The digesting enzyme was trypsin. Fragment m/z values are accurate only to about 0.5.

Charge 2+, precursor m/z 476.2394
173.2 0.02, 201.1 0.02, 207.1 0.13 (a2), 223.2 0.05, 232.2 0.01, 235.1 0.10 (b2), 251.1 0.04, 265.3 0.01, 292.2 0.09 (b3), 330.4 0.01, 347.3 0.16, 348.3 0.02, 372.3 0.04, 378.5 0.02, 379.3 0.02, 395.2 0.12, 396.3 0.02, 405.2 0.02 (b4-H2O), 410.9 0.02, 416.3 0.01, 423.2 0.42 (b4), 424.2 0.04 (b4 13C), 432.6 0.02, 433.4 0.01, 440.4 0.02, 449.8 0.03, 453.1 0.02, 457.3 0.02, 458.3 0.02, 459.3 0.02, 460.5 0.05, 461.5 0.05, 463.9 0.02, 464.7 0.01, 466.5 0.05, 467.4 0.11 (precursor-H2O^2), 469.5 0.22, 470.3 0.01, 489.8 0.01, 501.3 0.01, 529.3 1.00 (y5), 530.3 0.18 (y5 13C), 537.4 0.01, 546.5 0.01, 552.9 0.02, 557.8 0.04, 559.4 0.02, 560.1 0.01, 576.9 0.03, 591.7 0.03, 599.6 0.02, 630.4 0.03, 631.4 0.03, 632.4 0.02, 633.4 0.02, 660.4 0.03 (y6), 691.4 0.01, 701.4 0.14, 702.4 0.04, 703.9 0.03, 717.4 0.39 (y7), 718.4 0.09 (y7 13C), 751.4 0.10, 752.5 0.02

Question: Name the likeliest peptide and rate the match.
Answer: SFGMPSIGR 99%

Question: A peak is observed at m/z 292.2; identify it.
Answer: The peak at m/z 292.2 belongs to b3, i.e. the first 3 residues (SFG), charge 1+.